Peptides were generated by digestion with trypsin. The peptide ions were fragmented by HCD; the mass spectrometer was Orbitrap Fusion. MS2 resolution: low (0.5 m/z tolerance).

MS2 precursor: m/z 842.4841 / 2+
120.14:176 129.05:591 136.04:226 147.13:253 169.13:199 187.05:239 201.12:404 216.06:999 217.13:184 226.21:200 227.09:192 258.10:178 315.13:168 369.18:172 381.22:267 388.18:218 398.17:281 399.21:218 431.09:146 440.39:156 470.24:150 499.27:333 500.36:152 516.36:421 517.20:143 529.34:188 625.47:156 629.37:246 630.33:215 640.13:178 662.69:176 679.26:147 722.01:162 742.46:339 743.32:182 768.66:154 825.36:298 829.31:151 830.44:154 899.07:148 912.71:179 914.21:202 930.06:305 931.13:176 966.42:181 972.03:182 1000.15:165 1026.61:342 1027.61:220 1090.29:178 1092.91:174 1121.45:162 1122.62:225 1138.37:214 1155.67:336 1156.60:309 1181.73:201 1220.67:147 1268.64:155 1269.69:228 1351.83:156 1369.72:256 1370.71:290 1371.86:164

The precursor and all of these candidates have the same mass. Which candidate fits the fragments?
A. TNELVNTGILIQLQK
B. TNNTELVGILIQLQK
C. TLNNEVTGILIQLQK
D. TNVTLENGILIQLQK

D, that is, TNVTLENGILIQLQK. For the b and y ions, the match counts are 8 for A, 9 for B, 7 for C and 14 for D.

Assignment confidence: secure, 99%
Marked peaks: 129.05: y1-H2O, 147.13: y1, 216.06: b2, 258.10: y2-NH3, 315.13: b3, 388.18: y3 or a4, 398.17: b4-H2O, 499.27: y4-NH3, 500.36: y4-NH3 M+1, 516.36: y4, 517.20: y4 M+1, 529.34: b5, 629.37: y5, 742.46: y6, 743.32: y6 M+1, 829.31: b8, 912.71: y8, 1026.61: y9, 1027.61: y9 M+1, 1155.67: y10, 1156.60: y10 M+1, 1268.64: y11, 1369.72: y12